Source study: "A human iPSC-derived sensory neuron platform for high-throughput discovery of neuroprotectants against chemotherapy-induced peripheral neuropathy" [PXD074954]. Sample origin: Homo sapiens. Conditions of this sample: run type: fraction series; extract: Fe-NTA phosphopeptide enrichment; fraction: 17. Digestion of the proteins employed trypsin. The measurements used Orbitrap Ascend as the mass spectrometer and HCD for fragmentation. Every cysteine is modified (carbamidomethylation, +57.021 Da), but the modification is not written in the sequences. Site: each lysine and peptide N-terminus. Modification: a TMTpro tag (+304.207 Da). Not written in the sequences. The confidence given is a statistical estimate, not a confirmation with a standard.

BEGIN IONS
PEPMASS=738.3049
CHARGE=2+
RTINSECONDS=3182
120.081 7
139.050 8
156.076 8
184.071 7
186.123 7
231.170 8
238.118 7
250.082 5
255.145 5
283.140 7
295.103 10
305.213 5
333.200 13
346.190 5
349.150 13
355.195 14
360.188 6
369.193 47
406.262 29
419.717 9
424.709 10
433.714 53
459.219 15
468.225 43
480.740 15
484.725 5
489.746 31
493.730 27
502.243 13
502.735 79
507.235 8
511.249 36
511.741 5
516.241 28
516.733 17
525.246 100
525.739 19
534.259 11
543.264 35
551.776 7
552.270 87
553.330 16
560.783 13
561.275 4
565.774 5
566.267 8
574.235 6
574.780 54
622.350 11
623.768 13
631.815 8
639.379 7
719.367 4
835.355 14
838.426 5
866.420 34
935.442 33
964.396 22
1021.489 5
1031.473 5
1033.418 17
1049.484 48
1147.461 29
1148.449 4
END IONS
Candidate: TFS[Phospho]DES[Phospho]NVL (near certain)
PTMs: phosphorylation on S3 and phosphorylation on S6
Precursor mass error: -0.1 ppm
Explained intensity: 16%
Backbone bonds with an ion: 5 of 8
Protein's organism: Homo sapiens
Residues the ladder does not order: S3-D4, S6-N7, V8-L9
Labelled peaks:
* 120.081 = imm(F)
* 231.170 = y2
* 305.213 = tag ion
* 406.262 = b1
* 553.330 = b2
* 622.350 = b3-H3PO4
* 835.355 = b4
* 866.420 = b5-H3PO4
* 964.396 = b5
* 1033.418 = b6-H3PO4
* 1147.461 = b7-H3PO4